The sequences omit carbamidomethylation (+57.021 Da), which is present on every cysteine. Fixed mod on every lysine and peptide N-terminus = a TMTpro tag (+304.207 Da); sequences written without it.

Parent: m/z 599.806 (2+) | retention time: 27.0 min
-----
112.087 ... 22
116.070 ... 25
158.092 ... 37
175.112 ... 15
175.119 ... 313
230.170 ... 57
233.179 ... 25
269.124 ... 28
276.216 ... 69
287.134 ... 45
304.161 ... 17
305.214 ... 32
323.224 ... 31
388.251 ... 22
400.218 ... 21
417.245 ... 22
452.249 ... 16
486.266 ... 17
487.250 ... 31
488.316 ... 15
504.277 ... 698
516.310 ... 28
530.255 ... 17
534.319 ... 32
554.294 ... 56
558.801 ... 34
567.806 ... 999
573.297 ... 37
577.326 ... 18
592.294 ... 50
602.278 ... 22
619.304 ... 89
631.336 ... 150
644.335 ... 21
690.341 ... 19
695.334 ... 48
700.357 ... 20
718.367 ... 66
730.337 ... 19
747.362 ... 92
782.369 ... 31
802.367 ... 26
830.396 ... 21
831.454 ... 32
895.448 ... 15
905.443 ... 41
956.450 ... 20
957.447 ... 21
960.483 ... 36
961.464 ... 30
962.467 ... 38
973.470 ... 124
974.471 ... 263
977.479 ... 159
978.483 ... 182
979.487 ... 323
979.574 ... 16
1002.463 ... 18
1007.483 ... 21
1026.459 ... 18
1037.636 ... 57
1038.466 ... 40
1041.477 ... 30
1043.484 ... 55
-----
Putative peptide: GM(+15.99)EGSLER (45%); else M(+15.99)DQISER (40%); else M(+15.99)GEGSLER (15%)
Measured neutral mass: 1197.597 Da
Peaks accounted for (top candidate):
  175.119 y1 +R
  304.161 y2 +E
  417.245 y3 +L
  504.277 y4 +S
  690.341 y6 +EG
  695.334 b4
  782.369 b5 +S
  895.448 b6 +L
  158.092 y1-NH3
  287.134 y2-NH3
  400.218 y3-NH3
  486.266 y4-H2O
  487.250 y4-NH3
  631.336 b4-CH4SO
  718.367 b5-CH4SO
  831.454 b6-CH4SO
  567.806 p-CH4SO++
  112.087 Imm-R-NH3
  305.214 cleaved tag

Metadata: This one is from Homo sapiens. Enzymatic digestion was performed using trypsin. Spectra were recorded on Orbitrap Exploris 480 using HCD fragmentation.